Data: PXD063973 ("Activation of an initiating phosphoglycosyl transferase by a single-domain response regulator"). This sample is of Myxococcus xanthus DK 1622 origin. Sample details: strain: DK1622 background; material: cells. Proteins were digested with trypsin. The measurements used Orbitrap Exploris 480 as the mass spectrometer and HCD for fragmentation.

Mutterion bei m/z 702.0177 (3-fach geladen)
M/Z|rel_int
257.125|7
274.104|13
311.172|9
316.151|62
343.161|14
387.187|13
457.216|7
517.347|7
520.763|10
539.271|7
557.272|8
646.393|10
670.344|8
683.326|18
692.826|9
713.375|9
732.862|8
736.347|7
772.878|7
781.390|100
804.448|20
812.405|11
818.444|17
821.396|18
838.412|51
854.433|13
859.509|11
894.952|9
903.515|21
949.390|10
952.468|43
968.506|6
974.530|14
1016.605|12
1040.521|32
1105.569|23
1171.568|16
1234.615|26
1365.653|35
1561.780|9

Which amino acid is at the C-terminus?
Arginine, written R.

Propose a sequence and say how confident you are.
SIDINPVMEMDNVETIKR
Confidence in the match: 0.99
Alternatives: n/a

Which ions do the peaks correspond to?
781.39 → y13 2+
316.15 → b3
838.41 → y14 2+
952.47 → y16 2+
1365.65 → y11
1234.62 → y10
1105.57 → y9
683.33 → y11 2+
343.16 → int. DIN
974.53 → y8
859.51 → y7
646.39 → y5
894.95 → y15 2+
1561.78 → y13
311.17 → int. NPV
732.86 → y12 2+
517.35 → y4
772.88 → y13-NH3 2+
457.22 → int. PVME

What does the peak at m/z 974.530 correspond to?
The identity of the m/z 974.530 peak is y8: the last 8 residues (DNVETIKR), charge 1+.

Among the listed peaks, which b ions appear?
b3.